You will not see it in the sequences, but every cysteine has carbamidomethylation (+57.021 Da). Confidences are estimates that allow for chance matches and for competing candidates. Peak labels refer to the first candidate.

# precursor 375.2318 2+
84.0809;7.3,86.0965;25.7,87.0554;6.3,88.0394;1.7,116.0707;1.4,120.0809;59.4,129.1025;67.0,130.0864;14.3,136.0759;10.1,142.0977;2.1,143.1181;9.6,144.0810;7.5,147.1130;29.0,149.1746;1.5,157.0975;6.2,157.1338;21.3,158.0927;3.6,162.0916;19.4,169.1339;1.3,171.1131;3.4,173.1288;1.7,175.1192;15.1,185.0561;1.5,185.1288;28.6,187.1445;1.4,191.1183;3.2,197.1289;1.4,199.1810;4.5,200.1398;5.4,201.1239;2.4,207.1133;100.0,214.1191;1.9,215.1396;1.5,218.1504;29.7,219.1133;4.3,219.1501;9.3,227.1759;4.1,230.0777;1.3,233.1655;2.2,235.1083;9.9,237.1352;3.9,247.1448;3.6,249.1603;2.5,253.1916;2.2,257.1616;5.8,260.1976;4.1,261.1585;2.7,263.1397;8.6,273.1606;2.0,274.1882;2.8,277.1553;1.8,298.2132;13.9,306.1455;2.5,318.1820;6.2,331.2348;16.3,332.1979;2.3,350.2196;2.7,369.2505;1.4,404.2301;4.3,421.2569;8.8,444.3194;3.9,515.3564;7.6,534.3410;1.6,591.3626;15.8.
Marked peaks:
ion	m/z
y1 +K	147.1130
y2 +A	218.1504
y3 +L	331.2348
y4 +I	444.3194
y5 +A	515.3564
b2 +SF	235.1083
b3 +A	306.1455
y1-H2O	129.1025
y1-NH3	130.0864
y2-H2O	200.1398
y2-NH3	201.1239
a2	207.1133
internal AI-CO	157.1338
internal AI	185.1288
internal FA-CO	191.1183
internal IL-CO	199.1810
internal FA	219.1133
internal IL	227.1759
internal AIL	298.2132
internal FAI	332.1979
internal AILA	369.2505
K-NH3 immonium	84.0809
L/I immonium	86.0965
F immonium	120.0809
Interpretation: SFAILAK
Estimated confidence: toss-up
Could also be: SFAIIAK, toss-up
Mass alone cannot separate the I and L versions.
Apparently also in the isolation window: GVGIFVR/2 at m/z 374.23, with b2 157.0975, y1 175.1192, b3 214.1191, y2 274.1882, y3 421.2569, y4 534.3410, y5 591.3626

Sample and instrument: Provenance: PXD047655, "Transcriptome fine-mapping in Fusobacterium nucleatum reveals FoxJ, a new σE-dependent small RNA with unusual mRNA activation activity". Species sampled: Fusobacterium nucleatum subsp. nucleatum ATCC 23726. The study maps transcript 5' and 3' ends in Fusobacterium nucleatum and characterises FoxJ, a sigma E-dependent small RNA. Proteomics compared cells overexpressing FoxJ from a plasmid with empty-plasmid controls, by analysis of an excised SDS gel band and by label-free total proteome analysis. Sample details: strain: ATCC 23726; material: cells; genome: NZ_CP028109.1. Digest: trypsin. Run on Orbitrap Fusion, fragmented with HCD.